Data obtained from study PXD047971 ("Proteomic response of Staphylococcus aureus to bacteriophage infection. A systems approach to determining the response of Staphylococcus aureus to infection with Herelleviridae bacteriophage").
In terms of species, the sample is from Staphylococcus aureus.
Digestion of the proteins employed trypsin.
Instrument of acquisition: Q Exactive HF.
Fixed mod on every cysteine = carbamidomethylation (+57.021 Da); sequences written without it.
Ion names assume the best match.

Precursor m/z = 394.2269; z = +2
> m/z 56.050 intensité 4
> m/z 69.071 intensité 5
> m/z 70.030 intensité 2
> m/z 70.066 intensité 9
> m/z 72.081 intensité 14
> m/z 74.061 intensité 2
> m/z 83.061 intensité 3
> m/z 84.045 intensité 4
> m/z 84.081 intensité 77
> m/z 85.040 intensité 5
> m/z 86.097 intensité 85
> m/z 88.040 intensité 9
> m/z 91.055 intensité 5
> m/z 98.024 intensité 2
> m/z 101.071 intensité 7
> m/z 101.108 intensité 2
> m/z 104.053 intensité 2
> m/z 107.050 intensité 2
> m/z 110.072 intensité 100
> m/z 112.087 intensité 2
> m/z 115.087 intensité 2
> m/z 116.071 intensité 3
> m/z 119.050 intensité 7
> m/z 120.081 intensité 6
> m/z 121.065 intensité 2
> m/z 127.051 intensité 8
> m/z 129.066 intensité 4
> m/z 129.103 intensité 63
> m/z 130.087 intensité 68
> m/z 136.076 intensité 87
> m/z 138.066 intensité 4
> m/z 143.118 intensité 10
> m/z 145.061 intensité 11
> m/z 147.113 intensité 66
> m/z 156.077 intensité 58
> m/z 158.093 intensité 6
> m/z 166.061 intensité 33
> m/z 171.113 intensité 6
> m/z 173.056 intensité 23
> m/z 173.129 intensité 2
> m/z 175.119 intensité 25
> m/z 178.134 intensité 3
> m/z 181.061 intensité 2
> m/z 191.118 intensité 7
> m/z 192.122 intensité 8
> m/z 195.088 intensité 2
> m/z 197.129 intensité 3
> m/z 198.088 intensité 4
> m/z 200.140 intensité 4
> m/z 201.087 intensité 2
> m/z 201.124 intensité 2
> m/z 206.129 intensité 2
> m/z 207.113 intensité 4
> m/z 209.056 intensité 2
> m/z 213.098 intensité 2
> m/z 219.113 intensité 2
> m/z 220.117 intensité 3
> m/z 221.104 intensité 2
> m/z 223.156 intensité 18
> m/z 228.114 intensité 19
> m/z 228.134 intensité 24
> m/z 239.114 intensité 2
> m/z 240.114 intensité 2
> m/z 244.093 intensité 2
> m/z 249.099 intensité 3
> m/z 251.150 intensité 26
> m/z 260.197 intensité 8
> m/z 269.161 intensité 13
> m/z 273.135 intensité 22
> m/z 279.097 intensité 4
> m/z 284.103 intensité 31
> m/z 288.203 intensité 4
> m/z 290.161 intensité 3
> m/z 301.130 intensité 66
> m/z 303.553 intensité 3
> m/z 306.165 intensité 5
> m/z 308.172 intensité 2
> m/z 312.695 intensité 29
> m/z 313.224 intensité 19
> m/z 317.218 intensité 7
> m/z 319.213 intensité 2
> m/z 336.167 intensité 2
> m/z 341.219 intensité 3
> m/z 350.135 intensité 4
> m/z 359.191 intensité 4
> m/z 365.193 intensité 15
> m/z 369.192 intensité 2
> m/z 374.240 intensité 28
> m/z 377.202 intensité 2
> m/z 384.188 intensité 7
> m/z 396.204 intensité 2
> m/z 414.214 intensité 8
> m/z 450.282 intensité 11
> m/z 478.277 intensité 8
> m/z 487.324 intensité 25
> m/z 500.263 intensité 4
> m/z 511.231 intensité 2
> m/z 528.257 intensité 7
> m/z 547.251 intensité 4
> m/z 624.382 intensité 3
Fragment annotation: {"147.113": "y1", "260.197": "y2", "317.218": "y3", "374.240": "y4", "487.324": "y5", "624.382": "y6", "312.695": "y6^2", "301.130": "b2", "414.214": "b3", "528.257": "b5", "129.103": "y1-18", "130.087": "y1-17", "396.204": "b3-18", "273.135": "a2", "500.263": "a5", "143.118": "int. LG-28", "171.113": "int. LG", "223.156": "int. HL-28", "228.134": "int. LGG", "251.150": "int. HL", "308.172": "int. HLG", "341.219": "int. LGGI", "365.193": "int. HLGG", "84.081": "K-17 immonium", "86.097": "L/I immonium", "101.108": "K immonium", "110.072": "H immonium", "136.076": "Y immonium"}
Top candidate: YHLGGIK
Estimated probability: 99%
Modified residues: none
Molecular formula: C37H58N10O9
Calculated mass: 786.4388 Da
Mass error: +0.5 ppm
Matched intensity: 64%
Backbone bonds with an ion: 6 of 6
Order not fixed by the main ion series: none